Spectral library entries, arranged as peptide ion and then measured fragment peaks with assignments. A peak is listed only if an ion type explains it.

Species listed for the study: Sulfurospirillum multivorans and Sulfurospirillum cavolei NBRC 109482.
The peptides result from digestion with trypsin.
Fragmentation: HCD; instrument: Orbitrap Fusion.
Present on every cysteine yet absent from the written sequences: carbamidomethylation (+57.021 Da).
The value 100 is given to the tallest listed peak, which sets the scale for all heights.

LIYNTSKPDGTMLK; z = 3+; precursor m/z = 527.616
x=129.102 ab=41 label=y1-H2O | x=130.086 ab=11 label=y1-NH3 | x=136.076 ab=36 label=imm. Y | x=147.113 ab=23 label=y1 | x=189.087 ab=2 label=int TS | x=199.181 ab=100 label=a2
x=216.098 ab=6 label=int NT | x=216.134 ab=8 label=int SK | x=227.176 ab=23 label=b2 | x=242.186 ab=2 label=y2-H2O | x=249.160 ab=8 label=int IY-CO | x=250.119 ab=3 label=int YN-CO
x=260.197 ab=11 label=y2 | x=277.155 ab=4 label=int IY | x=278.114 ab=20 label=int YN | x=299.172 ab=2 label=int TSK-H2O | x=317.182 ab=3 label=int TSK | x=361.151 ab=3 label=int YNT-H2O
x=379.162 ab=7 label=int YNT | x=381.197 ab=3 label=y7^2 | x=391.238 ab=4 label=y3 | x=445.245 ab=3 label=y8^2 | x=502.198 ab=3 label=int PDGTM | x=530.280 ab=3 label=y10-H2O^2
x=539.285 ab=12 label=y10^2 | x=549.307 ab=13 label=y5 | x=587.305 ab=4 label=y11-H2O^2 | x=587.794 ab=6 label=y11-NH3^2 | x=596.307 ab=21 label=y11^2 | x=615.282 ab=5 label=int PDGTML
x=664.336 ab=3 label=y6 | x=668.833 ab=10 label=y12-H2O^2 | x=677.839 ab=57 label=y12^2 | x=734.380 ab=11 label=y13^2 | x=743.377 ab=5 label=y7-H2O | x=761.388 ab=59 label=y7
x=889.483 ab=7 label=y8 | x=976.515 ab=12 label=y9 | x=1077.564 ab=10 label=y10 | x=1191.610 ab=3 label=y11
Est. probability: 0.99

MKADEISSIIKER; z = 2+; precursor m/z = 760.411
x=104.053 ab=5 label=imm. M | x=175.119 ab=23 label=y1 | x=243.116 ab=5 label=b2-NH3 | x=260.142 ab=31 label=b2 | x=304.161 ab=7 label=y2 | x=313.169 ab=4 label=b3-H2O
x=316.114 ab=8 label=int ADE | x=331.180 ab=21 label=b3 | x=429.198 ab=5 label=int ADEI | x=432.256 ab=13 label=y3 | x=446.207 ab=18 label=b4 | x=545.341 ab=14 label=y4
x=575.249 ab=11 label=b5 | x=595.325 ab=6 label=y10^2 | x=630.844 ab=28 label=y11^2 | x=658.425 ab=8 label=y5 | x=660.339 ab=7 label=a6 | x=685.889 ab=4 label=y12-H2O^2
x=688.333 ab=20 label=b6 | x=694.891 ab=45 label=y12^2 | x=745.457 ab=26 label=y6 | x=751.407 ab=14 label=prec-H2O^2 | x=775.367 ab=5 label=b7 | x=832.489 ab=87 label=y7
x=945.573 ab=43 label=y8 | x=975.480 ab=5 label=b9 | x=1074.615 ab=34 label=y9 | x=1088.566 ab=4 label=b10 | x=1189.642 ab=52 label=y10 | x=1242.669 ab=5 label=y11-H2O
x=1260.680 ab=100 label=y11
Est. probability: 0.99

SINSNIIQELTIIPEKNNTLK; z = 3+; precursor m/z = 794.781
x=129.102 ab=9 label=y1-H2O | x=130.086 ab=5 label=y1-NH3 | x=147.113 ab=12 label=y1 | x=173.128 ab=100 label=a2 | x=201.123 ab=27 label=b2 | x=202.082 ab=17 label=int NS
x=228.134 ab=6 label=int IN | x=242.150 ab=5 label=int IQ | x=258.108 ab=5 label=int QE | x=315.166 ab=15 label=b3 | x=316.125 ab=8 label=int NSN | x=371.193 ab=9 label=int IQE
x=384.188 ab=5 label=b4-H2O | x=429.210 ab=13 label=int INSN | x=472.265 ab=9 label=y8^2 | x=498.231 ab=4 label=b5-H2O | x=629.326 ab=6 label=b6 | x=717.427 ab=6 label=y6
x=756.937 ab=5 label=y13^2 | x=812.455 ab=6 label=y14-NH3^2 | x=820.966 ab=11 label=y14^2 | x=877.508 ab=24 label=y15^2 | x=934.050 ab=8 label=y16^2 | x=943.522 ab=82 label=y8
x=991.071 ab=7 label=y17^2 | x=1034.588 ab=9 label=y18^2 | x=1056.606 ab=29 label=y9 | x=1083.099 ab=7 label=y19-NH3^2 | x=1091.610 ab=18 label=y19^2 | x=1169.690 ab=13 label=y10
x=1270.738 ab=17 label=y11 | x=1383.822 ab=7 label=y12 | x=1512.864 ab=5 label=y13
Est. probability: 0.99

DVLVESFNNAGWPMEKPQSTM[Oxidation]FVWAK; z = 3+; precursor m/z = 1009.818
x=120.081 ab=8 label=imm. F | x=129.102 ab=23 label=y1-H2O | x=147.113 ab=11 label=y1 | x=159.092 ab=11 label=imm. W | x=185.165 ab=15 label=int VL-CO | x=187.108 ab=40 label=a2
x=200.139 ab=13 label=y2-H2O | x=201.123 ab=6 label=y2-NH3 | x=213.160 ab=16 label=int VL | x=215.103 ab=95 label=b2 | x=216.098 ab=9 label=int QS | x=218.150 ab=8 label=y2
x=226.119 ab=14 label=int PQ | x=229.118 ab=9 label=int VE | x=328.187 ab=100 label=b3 | x=358.143 ab=14 label=int PME | x=404.229 ab=28 label=y3 | x=427.255 ab=26 label=b4
x=486.238 ab=22 label=int PMEK | x=556.297 ab=6 label=b5 | x=816.417 ab=20 label=y14-CH4SO^2 | x=848.416 ab=52 label=y14^2 | x=941.457 ab=9 label=y15^2 | x=969.967 ab=16 label=y16^2
x=1005.488 ab=9 label=y17^2 | x=1062.508 ab=6 label=y18^2 | x=1119.528 ab=14 label=y19^2 | x=1146.597 ab=11 label=y10-CH4SO | x=1193.063 ab=12 label=y20^2 | x=1204.582 ab=9 label=y21-CH4SO^2
x=1210.594 ab=34 label=y10 | x=1236.576 ab=15 label=y21^2 | x=1269.099 ab=9 label=y22-CH4SO^2 | x=1301.101 ab=22 label=y22^2 | x=1350.632 ab=7 label=y23^2 | x=1631.830 ab=9 label=y14-CH4SO
x=1695.823 ab=15 label=y14
Est. probability: 0.98

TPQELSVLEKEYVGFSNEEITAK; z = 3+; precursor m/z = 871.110
x=120.081 ab=12 label=imm. F | x=129.102 ab=33 label=y1-H2O | x=136.076 ab=18 label=imm. Y | x=147.113 ab=12 label=y1 | x=171.113 ab=22 label=a2 | x=199.108 ab=14 label=b2
x=201.123 ab=8 label=y2-NH3 | x=218.150 ab=10 label=y2 | x=226.119 ab=15 label=int PQ | x=240.134 ab=11 label=int EK-H2O | x=258.108 ab=8 label=int QE | x=258.145 ab=6 label=int EK
x=319.198 ab=25 label=y3 | x=327.166 ab=7 label=b3 | x=355.161 ab=17 label=int PQE | x=432.282 ab=12 label=y4 | x=456.209 ab=26 label=b4 | x=468.245 ab=14 label=int PQEL
x=520.277 ab=9 label=int KEYV | x=541.298 ab=8 label=a5 | x=561.325 ab=9 label=y5 | x=569.294 ab=17 label=b5 | x=618.828 ab=7 label=b11-H2O^2 | x=627.833 ab=22 label=b11^2
x=638.315 ab=8 label=b6-H2O | x=656.326 ab=6 label=b6 | x=709.364 ab=11 label=b12^2 | x=737.384 ab=17 label=b7-H2O | x=755.395 ab=7 label=b7 | x=804.411 ab=13 label=y7
x=807.905 ab=8 label=y14^2 | x=837.428 ab=14 label=y22^3 | x=865.108 ab=7 label=prec-H2O^3 | x=868.479 ab=9 label=b8 | x=891.443 ab=35 label=y8 | x=928.969 ab=9 label=y16^2
x=978.502 ab=6 label=y17^2 | x=979.509 ab=8 label=b9-H2O | x=997.522 ab=12 label=b9 | x=1022.019 ab=25 label=y18^2 | x=1038.510 ab=21 label=y9 | x=1078.563 ab=15 label=y19^2
x=1095.533 ab=100 label=y10 | x=1143.082 ab=17 label=y20^2 | x=1194.601 ab=36 label=y11 | x=1198.599 ab=10 label=y21-NH3^2 | x=1207.111 ab=13 label=y21^2 | x=1357.664 ab=21 label=y12
x=1486.708 ab=10 label=y13
Est. probability: 0.99

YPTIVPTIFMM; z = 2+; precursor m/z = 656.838
x=104.053 ab=39 label=imm. M | x=120.081 ab=100 label=imm. F | x=136.076 ab=23 label=imm. Y | x=150.058 ab=44 label=y1 | x=181.097 ab=8 label=int PT-H2O | x=199.108 ab=9 label=int PT
x=215.139 ab=5 label=int TI | x=251.121 ab=22 label=int FM-CO | x=261.160 ab=5 label=int IF | x=279.116 ab=14 label=int FM | x=281.099 ab=44 label=y2 | x=294.181 ab=19 label=int PTI-H2O
x=312.192 ab=24 label=int PTI | x=344.161 ab=4 label=b3-H2O | x=362.171 ab=8 label=b3 | x=411.260 ab=25 label=int PTIV | x=447.260 ab=8 label=a4 | x=457.244 ab=10 label=b4-H2O
x=459.260 ab=11 label=int PTIF | x=475.255 ab=14 label=b4 | x=546.329 ab=16 label=a5 | x=556.314 ab=9 label=b5-H2O | x=574.324 ab=33 label=b5 | x=590.302 ab=4 label=int PTIFM
x=739.354 ab=5 label=y6 | x=754.414 ab=17 label=b7-H2O | x=772.425 ab=19 label=b7 | x=857.516 ab=6 label=a8 | x=867.498 ab=17 label=b8-H2O | x=885.509 ab=36 label=b8
x=1014.567 ab=5 label=b9-H2O | x=1032.577 ab=11 label=b9
Est. probability: 0.99